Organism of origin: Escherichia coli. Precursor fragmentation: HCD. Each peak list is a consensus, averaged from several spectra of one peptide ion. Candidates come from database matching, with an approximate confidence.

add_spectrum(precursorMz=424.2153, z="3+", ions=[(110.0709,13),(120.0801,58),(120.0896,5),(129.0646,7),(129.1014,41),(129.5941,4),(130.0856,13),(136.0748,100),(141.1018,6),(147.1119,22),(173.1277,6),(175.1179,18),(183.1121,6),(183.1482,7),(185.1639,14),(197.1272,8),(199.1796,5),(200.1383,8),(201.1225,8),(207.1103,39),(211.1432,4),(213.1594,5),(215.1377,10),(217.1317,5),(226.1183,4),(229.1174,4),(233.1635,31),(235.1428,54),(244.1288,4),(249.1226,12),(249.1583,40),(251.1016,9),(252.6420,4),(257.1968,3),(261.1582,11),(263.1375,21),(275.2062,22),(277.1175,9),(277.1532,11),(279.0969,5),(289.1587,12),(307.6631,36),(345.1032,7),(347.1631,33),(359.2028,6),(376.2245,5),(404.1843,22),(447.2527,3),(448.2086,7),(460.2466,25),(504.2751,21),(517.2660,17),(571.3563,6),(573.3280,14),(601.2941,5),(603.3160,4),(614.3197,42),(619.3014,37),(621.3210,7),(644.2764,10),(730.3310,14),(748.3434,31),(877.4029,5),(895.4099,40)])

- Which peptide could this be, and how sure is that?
  VYIFEN(deam)GGDKK
Match probability: 99%

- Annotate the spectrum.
  * 120.0801 = immonium F
* 129.1014 = y1-H2O
* 129.5941 = y2-NH3(2+)
* 130.0856 = y1-NH3
* 136.0748 = immonium Y
* 147.1119 = y1
* 233.1635 = int IF-CO
* 235.1428 = a2
* 244.1288 = y5-NH3(2+)
* 249.1226 = int FE-CO
* 249.1583 = int YI-CO
* 252.6420 = y5(2+)
* 257.1968 = y2-H2O
* 261.1582 = int IF
* 263.1375 = b2
* 275.2062 = y2
* 277.1175 = int FE
* 277.1532 = int YI
* 345.1032 = int N(deam)GGD
* 376.2245 = b3
* 447.2527 = y4
* 448.2086 = y8(2+)
* 504.2751 = y5
* 601.2941 = y6-H2O
* 619.3014 = y6
* 730.3310 = y7-H2O
* 748.3434 = y7
* 877.4029 = y8-H2O
* 895.4099 = y8